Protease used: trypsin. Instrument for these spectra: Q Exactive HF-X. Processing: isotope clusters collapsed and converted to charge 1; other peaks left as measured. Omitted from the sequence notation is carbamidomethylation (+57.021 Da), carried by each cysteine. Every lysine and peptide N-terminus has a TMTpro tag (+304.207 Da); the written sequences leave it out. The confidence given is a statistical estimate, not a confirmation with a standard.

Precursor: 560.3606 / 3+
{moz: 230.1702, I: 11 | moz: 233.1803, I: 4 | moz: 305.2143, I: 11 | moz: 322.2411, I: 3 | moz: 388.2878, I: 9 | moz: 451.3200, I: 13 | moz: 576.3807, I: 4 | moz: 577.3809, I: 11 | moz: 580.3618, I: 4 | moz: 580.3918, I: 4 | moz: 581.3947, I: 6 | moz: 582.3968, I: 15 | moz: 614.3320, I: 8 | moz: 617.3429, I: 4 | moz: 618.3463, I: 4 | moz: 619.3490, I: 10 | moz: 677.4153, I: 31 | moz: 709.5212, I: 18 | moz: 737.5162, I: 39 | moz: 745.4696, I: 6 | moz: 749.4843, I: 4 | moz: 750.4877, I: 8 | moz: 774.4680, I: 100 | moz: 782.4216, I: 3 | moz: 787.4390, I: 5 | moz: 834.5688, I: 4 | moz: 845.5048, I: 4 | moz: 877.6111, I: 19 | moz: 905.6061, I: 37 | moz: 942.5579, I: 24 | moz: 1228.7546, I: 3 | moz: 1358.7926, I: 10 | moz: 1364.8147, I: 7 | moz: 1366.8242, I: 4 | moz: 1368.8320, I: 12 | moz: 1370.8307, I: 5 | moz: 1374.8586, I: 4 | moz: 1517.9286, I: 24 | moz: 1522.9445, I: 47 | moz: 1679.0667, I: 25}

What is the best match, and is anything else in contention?
KPAPPEK
P(correct): 99%

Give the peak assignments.
- 451.3200: y1
- 580.3618: y2
- 677.4153: y3
- 774.4680: y4
- 845.5048: y5
- 942.5579: y6
- 737.5162: b1
- 834.5688: b2
- 905.6061: b3
- 1228.7546: b6
- 709.5212: a1
- 877.6111: a3
- 1679.0667: parent
- 305.2143: cleaved tag

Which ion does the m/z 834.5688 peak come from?
m/z 834.5688 is labelled b2, which refers to the first 2 residues (KP), charge 1+.